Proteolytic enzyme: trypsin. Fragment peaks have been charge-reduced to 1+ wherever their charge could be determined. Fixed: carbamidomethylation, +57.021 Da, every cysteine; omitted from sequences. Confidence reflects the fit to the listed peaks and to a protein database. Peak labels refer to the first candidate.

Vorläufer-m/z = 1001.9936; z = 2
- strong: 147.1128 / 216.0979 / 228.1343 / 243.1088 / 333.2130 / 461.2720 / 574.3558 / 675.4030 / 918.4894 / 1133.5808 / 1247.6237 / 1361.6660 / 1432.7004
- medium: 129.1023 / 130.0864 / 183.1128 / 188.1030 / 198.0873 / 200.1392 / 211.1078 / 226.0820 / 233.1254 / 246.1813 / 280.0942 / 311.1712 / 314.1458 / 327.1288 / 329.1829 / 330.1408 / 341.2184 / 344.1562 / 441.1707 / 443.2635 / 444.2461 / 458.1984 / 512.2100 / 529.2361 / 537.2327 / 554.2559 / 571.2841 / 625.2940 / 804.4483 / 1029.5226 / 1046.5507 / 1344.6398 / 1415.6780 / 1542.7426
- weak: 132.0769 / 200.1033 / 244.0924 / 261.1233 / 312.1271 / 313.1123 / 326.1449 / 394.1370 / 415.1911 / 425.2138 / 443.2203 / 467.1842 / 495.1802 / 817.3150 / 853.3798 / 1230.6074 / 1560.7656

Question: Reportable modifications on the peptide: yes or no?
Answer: No, nothing to report.

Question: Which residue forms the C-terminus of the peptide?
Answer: Lysine (K)

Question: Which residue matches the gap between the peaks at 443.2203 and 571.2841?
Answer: Peak-to-peak difference 128.0638; matches glutamine (Q), residue mass 128.0586.

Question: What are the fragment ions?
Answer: 147.1128 -> y1, 246.1813 -> y2, 333.2130 -> y3, 461.2720 -> y4, 574.3558 -> y5, 675.4030 -> y6, 804.4483 -> y7, 918.4894 -> y8, 1046.5507 -> y9, 1133.5808 -> y10, 1247.6237 -> y11, 1361.6660 -> y12, 1432.7004 -> y13, 1560.7656 -> y14, 228.1343 -> b2, 329.1829 -> b3, 443.2203 -> b4, 571.2841 -> b5, 129.1023 -> y1-H2O, 130.0864 -> y1-NH3, 443.2635 -> y4-H2O, 444.2461 -> y4-NH3, 1029.5226 -> y9-NH3, 1230.6074 -> y11-NH3, 1344.6398 -> y12-NH3, 1415.6780 -> y13-NH3, 211.1078 -> b2-NH3, 311.1712 -> b3-H2O, 425.2138 -> b4-H2O, 554.2559 -> b5-NH3, 625.2940 -> b6-NH3, 853.3798 -> b8-NH3, 200.1392 -> a2, 188.1030 -> internal-NT-CO, 198.0873 -> internal-NT-H2O, 200.1033 -> internal-QA, 216.0979 -> internal-NT, 226.0820 -> internal-NE-H2O, 243.1088 -> internal-NQ, 244.0924 -> internal-NE, 314.1458 -> internal-NQA, 326.1449 -> internal-TNQ-H2O, 330.1408 -> internal-NTN, 344.1562 -> internal-TNQ, 415.1911 -> internal-TNQA, 458.1984 -> internal-NTNQ

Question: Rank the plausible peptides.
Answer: INTNQANNSQNETLQSVK
Posterior probability: 99%

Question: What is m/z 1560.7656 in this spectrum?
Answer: The signal at m/z 1560.7656 corresponds to y14, namely the last 14 residues (QANNSQNETLQSVK), charge 1+.